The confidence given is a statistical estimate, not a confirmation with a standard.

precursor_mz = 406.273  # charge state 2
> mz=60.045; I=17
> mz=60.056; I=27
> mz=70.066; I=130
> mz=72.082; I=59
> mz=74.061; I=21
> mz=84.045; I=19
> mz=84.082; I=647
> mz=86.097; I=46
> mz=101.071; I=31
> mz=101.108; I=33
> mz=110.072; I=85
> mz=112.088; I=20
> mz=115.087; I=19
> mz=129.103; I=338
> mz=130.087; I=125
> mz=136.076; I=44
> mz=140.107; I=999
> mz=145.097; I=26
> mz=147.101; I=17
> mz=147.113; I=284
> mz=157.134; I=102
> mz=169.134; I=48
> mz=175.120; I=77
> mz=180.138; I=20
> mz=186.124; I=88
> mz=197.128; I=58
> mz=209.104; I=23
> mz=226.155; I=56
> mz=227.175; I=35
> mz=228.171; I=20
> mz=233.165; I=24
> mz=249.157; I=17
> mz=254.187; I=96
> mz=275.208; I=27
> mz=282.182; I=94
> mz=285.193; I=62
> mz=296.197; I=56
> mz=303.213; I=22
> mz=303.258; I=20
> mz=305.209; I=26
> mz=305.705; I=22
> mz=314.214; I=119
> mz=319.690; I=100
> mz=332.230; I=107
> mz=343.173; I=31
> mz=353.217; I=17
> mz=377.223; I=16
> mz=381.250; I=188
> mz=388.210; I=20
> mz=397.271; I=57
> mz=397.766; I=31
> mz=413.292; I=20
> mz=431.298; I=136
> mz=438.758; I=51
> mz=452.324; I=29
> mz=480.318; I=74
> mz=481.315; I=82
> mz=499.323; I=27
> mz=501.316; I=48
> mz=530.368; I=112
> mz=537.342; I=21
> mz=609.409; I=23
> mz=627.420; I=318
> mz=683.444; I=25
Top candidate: K[Propionyl]PVVGKK (high)
Modifications: propionylation on K1 | Theoretical neutral mass: 810.5327 Da | Cleavages seen: 6 of 6 | From protein: Large ribosomal subunit protein uL4 (RPL4, P36578) | Protein's organism: Homo sapiens | Observed mass: 810.531 Da
Matched peaks:
> mz=60.045; I=17; id=?
> mz=60.056; I=27; id=?
> mz=70.066; I=130; id=immonium P
> mz=72.082; I=59; id=immonium V
> mz=74.061; I=21; id=?
> mz=84.045; I=19; id=?
> mz=84.082; I=647; id=immonium K-NH3
> mz=86.097; I=46; id=?
> mz=101.071; I=31; id=?
> mz=101.108; I=33; id=immonium K
> mz=110.072; I=85; id=?
> mz=112.088; I=20; id=?
> mz=115.087; I=19; id=?
> mz=129.103; I=338; id=y1-H2O
> mz=130.087; I=125; id=y1-NH3
> mz=136.076; I=44; id=?
> mz=140.107; I=999; id=?
> mz=145.097; I=26; id=?
> mz=147.101; I=17; id=?
> mz=147.113; I=284; id=y1
> mz=157.134; I=102; id=a1
> mz=169.134; I=48; id=?
> mz=175.120; I=77; id=?
> mz=180.138; I=20; id=?
> mz=186.124; I=88; id=?
> mz=197.128; I=58; id=?
> mz=209.104; I=23; id=?
> mz=226.155; I=56; id=?
> mz=227.175; I=35; id=?
> mz=228.171; I=20; id=?
> mz=233.165; I=24; id=?
> mz=249.157; I=17; id=?
> mz=254.187; I=96; id=a2
> mz=275.208; I=27; id=y2
> mz=282.182; I=94; id=b2
> mz=285.193; I=62; id=internal VGK
> mz=296.197; I=56; id=internal PVV
> mz=303.213; I=22; id=?
> mz=303.258; I=20; id=?
> mz=305.209; I=26; id=?
> mz=305.705; I=22; id=?
> mz=314.214; I=119; id=y6^2+
> mz=319.690; I=100; id=?
> mz=332.230; I=107; id=y3
> mz=343.173; I=31; id=?
> mz=353.217; I=17; id=internal PVVG
> mz=377.223; I=16; id=?
> mz=381.250; I=188; id=b3
> mz=388.210; I=20; id=?
> mz=397.271; I=57; id=parent-H2O^2+
> mz=397.766; I=31; id=parent-NH3^2+
> mz=413.292; I=20; id=?
> mz=431.298; I=136; id=y4
> mz=438.758; I=51; id=?
> mz=452.324; I=29; id=a4
> mz=480.318; I=74; id=b4
> mz=481.315; I=82; id=internal PVVGK
> mz=499.323; I=27; id=?
> mz=501.316; I=48; id=?
> mz=530.368; I=112; id=y5
> mz=537.342; I=21; id=b5
> mz=609.409; I=23; id=?
> mz=627.420; I=318; id=y6
> mz=683.444; I=25; id=?

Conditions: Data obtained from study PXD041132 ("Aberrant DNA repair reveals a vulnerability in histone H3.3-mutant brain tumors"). The sample under study is from Homo sapiens. The protease used was trypsin. Spectra were recorded on Q Exactive HF using HCD fragmentation.